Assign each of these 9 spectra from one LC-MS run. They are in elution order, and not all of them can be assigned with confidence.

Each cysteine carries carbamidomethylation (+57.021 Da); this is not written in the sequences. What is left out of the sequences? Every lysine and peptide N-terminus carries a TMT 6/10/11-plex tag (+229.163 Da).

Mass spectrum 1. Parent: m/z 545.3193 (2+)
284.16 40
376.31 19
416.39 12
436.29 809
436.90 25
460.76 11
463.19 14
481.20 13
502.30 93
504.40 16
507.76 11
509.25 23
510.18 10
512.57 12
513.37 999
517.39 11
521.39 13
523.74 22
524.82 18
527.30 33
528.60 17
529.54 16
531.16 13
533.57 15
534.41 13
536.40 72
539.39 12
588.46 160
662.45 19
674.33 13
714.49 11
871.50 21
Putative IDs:
1. TM(+15.99)ALPVGR | 60%
2. anything else | 40%
Ion assignments:
284.16 40 none
376.31 19 none
416.39 12 none
436.29 809 none
436.90 25 none
460.76 11 none
463.19 14 none
481.20 13 none
502.30 93 none
504.40 16 none
507.76 11 none
509.25 23 none
510.18 10 none
512.57 12 none
513.37 999 none
517.39 11 none
521.39 13 none
523.74 22 none
524.82 18 none
527.30 33 none
528.60 17 none
529.54 16 none
531.16 13 none
533.57 15 none
534.41 13 none
536.40 72 precursor-H2O^2
539.39 12 none
588.46 160 none
662.45 19 none
674.33 13 none
714.49 11 none
871.50 21 none

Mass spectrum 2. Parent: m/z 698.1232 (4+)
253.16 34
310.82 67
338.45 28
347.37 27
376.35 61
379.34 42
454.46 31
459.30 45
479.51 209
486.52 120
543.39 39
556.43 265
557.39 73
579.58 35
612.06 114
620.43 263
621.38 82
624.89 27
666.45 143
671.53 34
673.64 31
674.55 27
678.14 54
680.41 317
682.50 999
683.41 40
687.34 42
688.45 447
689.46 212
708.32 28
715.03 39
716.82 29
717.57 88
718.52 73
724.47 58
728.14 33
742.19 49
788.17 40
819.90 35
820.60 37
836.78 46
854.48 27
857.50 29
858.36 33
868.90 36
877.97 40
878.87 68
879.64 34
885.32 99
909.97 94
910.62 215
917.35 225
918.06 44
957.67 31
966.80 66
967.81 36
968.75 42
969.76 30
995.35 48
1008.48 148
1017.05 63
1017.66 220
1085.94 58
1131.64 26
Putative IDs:
1. ATGNDLRPPPPSPSSDLTHPM(+15.99)K | 99%
Molecular formula: C115[13C]8H199N31[15N]2O38S | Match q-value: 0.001
Ion assignments:
253.16 34 none
310.82 67 none
338.45 28 none
347.37 27 none
376.35 61 y1
379.34 42 none
454.46 31 none
459.30 45 b3
479.51 209 b7^2
486.52 120 y6^2
543.39 39 none
556.43 265 b4-NH3
557.39 73 b4-NH3 iso1
579.58 35 none
612.06 114 y15^3
620.43 263 y3
621.38 82 y3 iso1
624.89 27 none
666.45 143 none
671.53 34 none
673.64 31 b11^2
674.55 27 none
678.14 54 none
680.41 317 none
682.50 999 none
683.41 40 none
687.34 42 none
688.45 447 b5
689.46 212 b5 iso1
708.32 28 none
715.03 39 none
716.82 29 none
717.57 88 none
718.52 73 none
724.47 58 none
728.14 33 none
742.19 49 none
788.17 40 none
819.90 35 none
820.60 37 none
836.78 46 none
854.48 27 none
857.50 29 none
858.36 33 none
868.90 36 none
877.97 40 none
878.87 68 none
879.64 34 none
885.32 99 none
909.97 94 b16^2
910.62 215 none
917.35 225 y15^2
918.06 44 none
957.67 31 none
966.80 66 b17^2
967.81 36 none
968.75 42 none
969.76 30 none
995.35 48 none
1008.48 148 b18-H2O^2 or b18-NH3^2
1017.05 63 b18^2
1017.66 220 none
1085.94 58 none
1131.64 26 none

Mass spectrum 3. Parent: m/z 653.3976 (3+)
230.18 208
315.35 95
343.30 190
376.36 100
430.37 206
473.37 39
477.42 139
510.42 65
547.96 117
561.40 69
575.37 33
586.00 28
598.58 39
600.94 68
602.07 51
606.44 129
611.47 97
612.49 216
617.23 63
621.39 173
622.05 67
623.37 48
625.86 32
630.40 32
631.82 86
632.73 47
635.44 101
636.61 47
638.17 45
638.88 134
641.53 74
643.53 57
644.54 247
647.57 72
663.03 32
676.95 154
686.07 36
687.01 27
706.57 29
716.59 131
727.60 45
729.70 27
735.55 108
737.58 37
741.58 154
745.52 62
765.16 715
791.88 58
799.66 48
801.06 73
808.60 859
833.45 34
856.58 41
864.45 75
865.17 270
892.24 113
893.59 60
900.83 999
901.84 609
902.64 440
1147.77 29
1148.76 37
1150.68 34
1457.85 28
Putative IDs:
1. ISPPIKEEETK | 99%
Molecular formula: C80[13C]12H155N16[15N]3O26 | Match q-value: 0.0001
Ion assignments:
230.18 208 none
315.35 95 a1
343.30 190 b1
376.36 100 y1
430.37 206 b2
473.37 39 none
477.42 139 y2
510.42 65 none
547.96 117 b6^2
561.40 69 none
575.37 33 none
586.00 28 none
598.58 39 none
600.94 68 none
602.07 51 none
606.44 129 y3
611.47 97 y6^2
612.49 216 b7^2
617.23 63 none
621.39 173 none
622.05 67 none
623.37 48 none
625.86 32 none
630.40 32 none
631.82 86 none
632.73 47 none
635.44 101 none
636.61 47 none
638.17 45 none
638.88 134 none
641.53 74 none
643.53 57 none
644.54 247 none
647.57 72 none
663.03 32 none
676.95 154 b8^2
686.07 36 none
687.01 27 none
706.57 29 none
716.59 131 y8^2
727.60 45 none
729.70 27 none
735.55 108 y4
737.58 37 b5
741.58 154 b9^2
745.52 62 none
765.16 715 y9^2
791.88 58 none
799.66 48 y10-H2O^2
801.06 73 none
808.60 859 y10^2
833.45 34 none
856.58 41 none
864.45 75 y5
865.17 270 none
892.24 113 none
893.59 60 none
900.83 999 none
901.84 609 none
902.64 440 none
1147.77 29 none
1148.76 37 none
1150.68 34 none
1457.85 28 none

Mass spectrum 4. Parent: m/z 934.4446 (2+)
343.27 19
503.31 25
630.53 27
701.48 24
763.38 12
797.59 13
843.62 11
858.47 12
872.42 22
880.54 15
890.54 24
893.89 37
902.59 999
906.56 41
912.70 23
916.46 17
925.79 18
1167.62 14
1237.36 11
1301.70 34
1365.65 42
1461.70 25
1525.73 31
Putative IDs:
1. ICPTPNNQFM(+15.99)MGGR | 45%
2. ICPTPNNQFMM(+15.99)GGR | 45%
The site of the modification is ambiguous.
Ion assignments for the first candidate:
343.27 19 b1
503.31 25 b2
630.53 27 none
701.48 24 b4
763.38 12 none
797.59 13 none
843.62 11 none
858.47 12 none
872.42 22 none
880.54 15 none
890.54 24 none
893.89 37 none
902.59 999 none
906.56 41 none
912.70 23 b6
916.46 17 none
925.79 18 none
1167.62 14 none
1237.36 11 none
1301.70 34 b9
1365.65 42 y12
1461.70 25 none
1525.73 31 y13

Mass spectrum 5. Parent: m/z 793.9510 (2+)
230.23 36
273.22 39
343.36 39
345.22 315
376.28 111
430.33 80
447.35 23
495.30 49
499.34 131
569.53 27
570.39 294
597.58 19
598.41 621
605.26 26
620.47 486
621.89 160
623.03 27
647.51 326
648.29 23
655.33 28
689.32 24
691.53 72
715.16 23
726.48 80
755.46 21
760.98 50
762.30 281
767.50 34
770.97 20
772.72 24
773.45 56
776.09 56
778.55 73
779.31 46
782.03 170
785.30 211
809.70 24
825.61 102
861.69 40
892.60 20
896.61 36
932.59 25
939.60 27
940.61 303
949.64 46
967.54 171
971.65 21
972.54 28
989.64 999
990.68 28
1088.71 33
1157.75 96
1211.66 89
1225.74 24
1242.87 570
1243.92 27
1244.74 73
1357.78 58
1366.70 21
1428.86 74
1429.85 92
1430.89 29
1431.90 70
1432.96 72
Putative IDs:
1. DPGVPNSAPFK | 99%
Molecular formula: C67[13C]8H117N15[15N]2O20 | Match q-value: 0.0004
Ion assignments:
230.23 36 none
273.22 39 none
343.36 39 none
345.22 315 b1
376.28 111 y1
430.33 80 none
447.35 23 none
495.30 49 y7^2
499.34 131 b3
569.53 27 none
570.39 294 a4
597.58 19 none
598.41 621 b4
605.26 26 none
620.47 486 y3
621.89 160 y10^2
623.03 27 none
647.51 326 none
648.29 23 none
655.33 28 none
689.32 24 none
691.53 72 y4
715.16 23 none
726.48 80 none
755.46 21 none
760.98 50 none
762.30 281 none
767.50 34 none
770.97 20 none
772.72 24 none
773.45 56 none
776.09 56 none
778.55 73 y5
779.31 46 none
782.03 170 none
785.30 211 precursor-H2O^2
809.70 24 none
825.61 102 none
861.69 40 none
892.60 20 y6
896.61 36 b7
932.59 25 none
939.60 27 a8
940.61 303 none
949.64 46 b8-H2O
967.54 171 b8
971.65 21 y7-H2O
972.54 28 y7-NH3
989.64 999 y7
990.68 28 y7 iso1
1088.71 33 y8
1157.75 96 none
1211.66 89 b10
1225.74 24 y10-NH3
1242.87 570 y10
1243.92 27 y10 iso1
1244.74 73 none
1357.78 58 none
1366.70 21 none
1428.86 74 none
1429.85 92 none
1430.89 29 none
1431.90 70 none
1432.96 72 none

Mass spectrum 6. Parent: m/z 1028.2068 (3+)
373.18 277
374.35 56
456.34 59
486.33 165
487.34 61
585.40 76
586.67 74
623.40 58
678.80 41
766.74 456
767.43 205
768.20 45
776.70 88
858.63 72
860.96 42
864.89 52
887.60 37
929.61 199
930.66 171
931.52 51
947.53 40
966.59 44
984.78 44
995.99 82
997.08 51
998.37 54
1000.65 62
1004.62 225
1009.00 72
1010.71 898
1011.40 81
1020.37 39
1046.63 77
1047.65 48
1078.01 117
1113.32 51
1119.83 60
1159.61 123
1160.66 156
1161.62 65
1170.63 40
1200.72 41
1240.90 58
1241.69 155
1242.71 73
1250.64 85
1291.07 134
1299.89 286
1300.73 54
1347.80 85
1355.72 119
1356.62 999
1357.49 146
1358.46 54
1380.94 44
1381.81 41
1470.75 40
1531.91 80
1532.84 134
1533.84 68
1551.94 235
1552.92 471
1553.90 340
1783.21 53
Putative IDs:
1. LISPAM(+15.99)APGSAGGPVPGGNSSSSSSVVIPTR | 90%
Molecular formula: C128[13C]4H221N36[15N]O45S | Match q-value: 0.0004
Ion assignments:
373.18 277 y3
374.35 56 y3 iso1
456.34 59 b2
486.33 165 y4
487.34 61 y4 iso1
585.40 76 y5
586.67 74 none
623.40 58 none
678.80 41 none
766.74 456 y16^2
767.43 205 b15-H2O^2
768.20 45 none
776.70 88 b15^2
858.63 72 none
860.96 42 none
864.89 52 none
887.60 37 none
929.61 199 b7
930.66 171 none
931.52 51 none
947.53 40 none
966.59 44 none
984.78 44 none
995.99 82 none
997.08 51 none
998.37 54 none
1000.65 62 y22^2
1004.62 225 none
1009.00 72 none
1010.71 898 none
1011.40 81 none
1020.37 39 none
1046.63 77 none
1047.65 48 none
1078.01 117 y24^2
1113.32 51 none
1119.83 60 none
1159.61 123 none
1160.66 156 none
1161.62 65 none
1170.63 40 b10
1200.72 41 none
1240.90 58 none
1241.69 155 b11
1242.71 73 b11 iso1
1250.64 85 none
1291.07 134 none
1299.89 286 none
1300.73 54 none
1347.80 85 none
1355.72 119 b13 or b28^2
1356.62 999 none
1357.49 146 none
1358.46 54 none
1380.94 44 none
1381.81 41 none
1470.75 40 none
1531.91 80 y16
1532.84 134 none
1533.84 68 none
1551.94 235 b15
1552.92 471 none
1553.90 340 none
1783.21 53 none

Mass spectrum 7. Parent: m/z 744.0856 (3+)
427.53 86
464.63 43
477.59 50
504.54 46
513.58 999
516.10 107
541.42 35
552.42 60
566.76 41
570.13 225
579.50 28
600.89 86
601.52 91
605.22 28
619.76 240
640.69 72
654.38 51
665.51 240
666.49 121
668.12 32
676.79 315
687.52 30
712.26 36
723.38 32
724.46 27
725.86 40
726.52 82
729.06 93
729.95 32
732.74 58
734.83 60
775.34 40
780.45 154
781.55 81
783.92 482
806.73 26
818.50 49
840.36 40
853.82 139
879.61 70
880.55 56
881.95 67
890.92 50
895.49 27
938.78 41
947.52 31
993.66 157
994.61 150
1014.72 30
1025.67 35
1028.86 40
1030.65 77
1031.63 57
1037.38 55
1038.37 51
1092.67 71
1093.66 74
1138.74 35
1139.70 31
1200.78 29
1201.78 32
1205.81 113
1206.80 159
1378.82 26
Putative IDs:
1. RPLQEGDIVNVDITLYR | 99%
Molecular formula: C96[13C]4H165N26[15N]O30 | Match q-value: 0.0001
Ion assignments:
427.53 86 b5^2
464.63 43 none
477.59 50 none
504.54 46 none
513.58 999 b7^2
516.10 107 none
541.42 35 none
552.42 60 y4
566.76 41 none
570.13 225 b8^2
579.50 28 b3-NH3
600.89 86 none
601.52 91 none
605.22 28 none
619.76 240 b9^2
640.69 72 none
654.38 51 none
665.51 240 y5
666.49 121 y5 iso1
668.12 32 none
676.79 315 b10^2
687.52 30 none
712.26 36 none
723.38 32 none
724.46 27 none
725.86 40 none
726.52 82 none
729.06 93 none
729.95 32 none
732.74 58 none
734.83 60 none
775.34 40 none
780.45 154 y6
781.55 81 y6 iso1
783.92 482 b12^2
806.73 26 none
818.50 49 none
840.36 40 none
853.82 139 none
879.61 70 y7
880.55 56 none
881.95 67 none
890.92 50 none
895.49 27 none
938.78 41 none
947.52 31 none
993.66 157 y8
994.61 150 none
1014.72 30 none
1025.67 35 b7
1028.86 40 b16^2
1030.65 77 none
1031.63 57 none
1037.38 55 none
1038.37 51 none
1092.67 71 y9
1093.66 74 none
1138.74 35 b8
1139.70 31 b8 iso1
1200.78 29 none
1201.78 32 none
1205.81 113 y10
1206.80 159 none
1378.82 26 none

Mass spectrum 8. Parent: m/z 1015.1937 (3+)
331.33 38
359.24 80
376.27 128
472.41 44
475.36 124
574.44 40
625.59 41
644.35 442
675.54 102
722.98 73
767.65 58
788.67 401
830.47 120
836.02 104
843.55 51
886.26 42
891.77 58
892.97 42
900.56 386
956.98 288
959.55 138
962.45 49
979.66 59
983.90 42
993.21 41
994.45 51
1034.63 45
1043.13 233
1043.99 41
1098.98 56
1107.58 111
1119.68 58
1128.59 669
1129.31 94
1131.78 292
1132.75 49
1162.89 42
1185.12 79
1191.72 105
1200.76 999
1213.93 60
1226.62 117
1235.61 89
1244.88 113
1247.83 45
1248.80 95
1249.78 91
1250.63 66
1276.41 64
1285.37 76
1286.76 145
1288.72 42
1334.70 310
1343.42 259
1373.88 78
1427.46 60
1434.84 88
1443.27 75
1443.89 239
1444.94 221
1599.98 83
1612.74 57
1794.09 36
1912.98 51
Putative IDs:
1. EIGDGEEGSGQRPEEIPMDLTVVK | 99%
Molecular formula: C124[13C]8H217N31[15N]2O46S | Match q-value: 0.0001
Ion assignments:
331.33 38 a1
359.24 80 b1
376.27 128 y1
472.41 44 b2
475.36 124 y2
574.44 40 y3
625.59 41 none
644.35 442 b4
675.54 102 y4
722.98 73 b12^2
767.65 58 none
788.67 401 y5
830.47 120 b6
836.02 104 b14^2
843.55 51 none
886.26 42 none
891.77 58 none
892.97 42 none
900.56 386 b15^2
956.98 288 b16^2
959.55 138 b7
962.45 49 none
979.66 59 none
983.90 42 none
993.21 41 none
994.45 51 none
1034.63 45 none
1043.13 233 y17^2
1043.99 41 none
1098.98 56 none
1107.58 111 y18^2
1119.68 58 b19-H2O^2
1128.59 669 b19^2
1129.31 94 none
1131.78 292 y8
1132.75 49 y8 iso1
1162.89 42 none
1185.12 79 b20^2
1191.72 105 y20-H2O^2
1200.76 999 y20^2
1213.93 60 none
1226.62 117 b21-H2O^2
1235.61 89 b21^2
1244.88 113 y9
1247.83 45 none
1248.80 95 none
1249.78 91 none
1250.63 66 none
1276.41 64 b22-H2O^2
1285.37 76 b22^2
1286.76 145 y22^2
1288.72 42 b11
1334.70 310 b23^2
1343.42 259 y23^2
1373.88 78 y10
1427.46 60 none
1434.84 88 none
1443.27 75 none
1443.89 239 none
1444.94 221 none
1599.98 83 y12
1612.74 57 none
1794.09 36 none
1912.98 51 b16

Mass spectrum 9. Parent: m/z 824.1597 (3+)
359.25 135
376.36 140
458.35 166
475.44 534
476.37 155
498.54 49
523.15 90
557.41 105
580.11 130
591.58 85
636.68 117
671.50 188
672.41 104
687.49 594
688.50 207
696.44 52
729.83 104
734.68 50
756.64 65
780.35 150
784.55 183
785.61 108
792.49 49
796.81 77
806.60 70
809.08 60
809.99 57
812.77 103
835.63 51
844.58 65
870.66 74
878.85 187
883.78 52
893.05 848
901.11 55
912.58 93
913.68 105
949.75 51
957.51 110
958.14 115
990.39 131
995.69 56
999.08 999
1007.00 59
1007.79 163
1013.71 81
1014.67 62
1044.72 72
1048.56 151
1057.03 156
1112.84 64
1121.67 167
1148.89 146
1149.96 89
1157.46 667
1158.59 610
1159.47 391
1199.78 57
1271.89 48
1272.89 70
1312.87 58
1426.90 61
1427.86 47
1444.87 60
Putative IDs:
1. EVVNIQTWINKPDVK | 99%
Molecular formula: C105[13C]12H191N24[15N]3O30 | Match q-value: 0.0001
Ion assignments:
359.25 135 b1
376.36 140 y1
458.35 166 b2
475.44 534 y2
476.37 155 y2 iso1
498.54 49 b7-H2O^2
523.15 90 y5^2
557.41 105 b3
580.11 130 y6^2
591.58 85 b8-H2O^2
636.68 117 y7^2
671.50 188 b4
672.41 104 b4 iso1
687.49 594 y4
688.50 207 y4 iso1
696.44 52 none
729.83 104 y8^2
734.68 50 none
756.64 65 a5
780.35 150 y9^2
784.55 183 b5
785.61 108 b5 iso1
792.49 49 none
796.81 77 none
806.60 70 none
809.08 60 none
809.99 57 none
812.77 103 none
835.63 51 none
844.58 65 none
870.66 74 none
878.85 187 none
883.78 52 b11-H2O^2
893.05 848 none
901.11 55 none
912.58 93 b6
913.68 105 none
949.75 51 none
957.51 110 y12^2
958.14 115 none
990.39 131 none
995.69 56 b7-H2O
999.08 999 none
1007.00 59 none
1007.79 163 none
1013.71 81 b7
1014.67 62 b7 iso1
1044.72 72 y5
1048.56 151 none
1057.03 156 y14^2
1112.84 64 none
1121.67 167 none
1148.89 146 none
1149.96 89 none
1157.46 667 none
1158.59 610 none
1159.47 391 none
1199.78 57 b8
1271.89 48 y7
1272.89 70 none
1312.87 58 b9
1426.90 61 b10
1427.86 47 b10 iso1
1444.87 60 none

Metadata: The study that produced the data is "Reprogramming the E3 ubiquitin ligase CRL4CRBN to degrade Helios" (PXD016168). The biological source of the sample is Homo sapiens. Conditions of this sample: run type: fraction series; strain: Jurkat; material: cells; health: T-cell acute lymphoblastic leukemia cell line; time: 4 hours; tmt channels: vehicle (DMSO) x3, ALV1 1 µM, ALV2 1 µM; fraction: 12. Digestion: trypsin. Mass spectrometer Orbitrap Fusion Lumos, fragmentation CID. Fragment tolerance: 0.5 m/z.